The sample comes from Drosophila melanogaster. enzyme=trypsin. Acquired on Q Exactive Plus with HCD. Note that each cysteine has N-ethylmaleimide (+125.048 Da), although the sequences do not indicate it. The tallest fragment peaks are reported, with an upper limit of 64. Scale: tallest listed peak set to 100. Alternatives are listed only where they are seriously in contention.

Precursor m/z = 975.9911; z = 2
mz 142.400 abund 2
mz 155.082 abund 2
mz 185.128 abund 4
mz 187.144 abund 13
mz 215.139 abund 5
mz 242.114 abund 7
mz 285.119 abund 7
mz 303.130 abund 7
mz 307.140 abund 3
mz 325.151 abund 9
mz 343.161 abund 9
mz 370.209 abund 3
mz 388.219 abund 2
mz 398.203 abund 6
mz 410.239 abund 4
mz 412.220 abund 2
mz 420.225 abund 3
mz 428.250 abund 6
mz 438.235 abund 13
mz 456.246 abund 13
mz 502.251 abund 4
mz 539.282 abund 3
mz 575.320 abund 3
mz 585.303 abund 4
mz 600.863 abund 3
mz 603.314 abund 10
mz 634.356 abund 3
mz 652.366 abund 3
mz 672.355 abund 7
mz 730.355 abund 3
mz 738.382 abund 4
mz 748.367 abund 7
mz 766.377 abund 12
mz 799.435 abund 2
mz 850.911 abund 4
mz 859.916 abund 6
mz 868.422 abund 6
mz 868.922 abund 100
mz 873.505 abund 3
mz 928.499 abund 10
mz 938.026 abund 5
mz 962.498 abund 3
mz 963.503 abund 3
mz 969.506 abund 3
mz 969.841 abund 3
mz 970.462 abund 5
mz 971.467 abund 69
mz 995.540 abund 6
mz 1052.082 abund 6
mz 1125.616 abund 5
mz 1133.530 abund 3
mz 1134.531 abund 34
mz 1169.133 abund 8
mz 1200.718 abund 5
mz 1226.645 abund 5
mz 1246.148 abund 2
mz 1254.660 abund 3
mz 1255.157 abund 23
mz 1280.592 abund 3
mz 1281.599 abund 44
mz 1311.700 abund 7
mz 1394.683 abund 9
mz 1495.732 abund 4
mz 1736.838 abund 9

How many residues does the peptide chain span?
18 residues long.

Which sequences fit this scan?
#1 TIPGSTIFYPSDAVSTER[+10.0083] (confidence 99%)

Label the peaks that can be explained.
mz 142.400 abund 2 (none)
mz 155.082 abund 2 (internal PG)
mz 185.128 abund 4 (y1)
mz 187.144 abund 13 (a2)
mz 215.139 abund 5 (b2)
mz 242.114 abund 7 (internal PGS)
mz 285.119 abund 7 (none)
mz 303.130 abund 7 (none)
mz 307.140 abund 3 (none)
mz 325.151 abund 9 (none)
mz 343.161 abund 9 (internal PGST)
mz 370.209 abund 3 (none)
mz 388.219 abund 2 (none)
mz 398.203 abund 6 (none)
mz 410.239 abund 4 (none)
mz 412.220 abund 2 (none)
mz 420.225 abund 3 (none)
mz 428.250 abund 6 (a5)
mz 438.235 abund 13 (b5-18)
mz 456.246 abund 13 (b5)
mz 502.251 abund 4 (y4)
mz 539.282 abund 3 (b6-18)
mz 575.320 abund 3 (none)
mz 585.303 abund 4 (none)
mz 600.863 abund 3 (none)
mz 603.314 abund 10 (internal PGSTIF)
mz 634.356 abund 3 (none)
mz 652.366 abund 3 (b7-18)
mz 672.355 abund 7 (y6)
mz 730.355 abund 3 (none)
mz 738.382 abund 4 (none)
mz 748.367 abund 7 (y13^2+)
mz 766.377 abund 12 (none)
mz 799.435 abund 2 (b8-18)
mz 850.911 abund 4 (none)
mz 859.916 abund 6 (y16-18^2+)
mz 868.422 abund 6 (none)
mz 868.922 abund 100 (y16^2+)
mz 873.505 abund 3 (none)
mz 928.499 abund 10 (none)
mz 938.026 abund 5 (none)
mz 962.498 abund 3 (b9-18)
mz 963.503 abund 3 (b9-18 M+1)
mz 969.506 abund 3 (none)
mz 969.841 abund 3 (none)
mz 970.462 abund 5 (none)
mz 971.467 abund 69 (y9)
mz 995.540 abund 6 (none)
mz 1052.082 abund 6 (none)
mz 1125.616 abund 5 (none)
mz 1133.530 abund 3 (none)
mz 1134.531 abund 34 (y10)
mz 1169.133 abund 8 (none)
mz 1200.718 abund 5 (none)
mz 1226.645 abund 5 (none)
mz 1246.148 abund 2 (none)
mz 1254.660 abund 3 (none)
mz 1255.157 abund 23 (none)
mz 1280.592 abund 3 (none)
mz 1281.599 abund 44 (y11)
mz 1311.700 abund 7 (none)
mz 1394.683 abund 9 (y12)
mz 1495.732 abund 4 (y13)
mz 1736.838 abund 9 (y16)

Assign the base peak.
That's y16^2+ at m/z 868.922, in other words the last 16 residues (PGSTIFYPSDAVSTER), charge 2+.

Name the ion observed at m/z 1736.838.
At m/z 1736.838 the ion is y16, which denotes the last 16 residues (PGSTIFYPSDAVSTER), charge 1+.

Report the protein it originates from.
transketolase (Tkt, Q9VHN7), residues 443 to 460.

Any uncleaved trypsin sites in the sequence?
None present.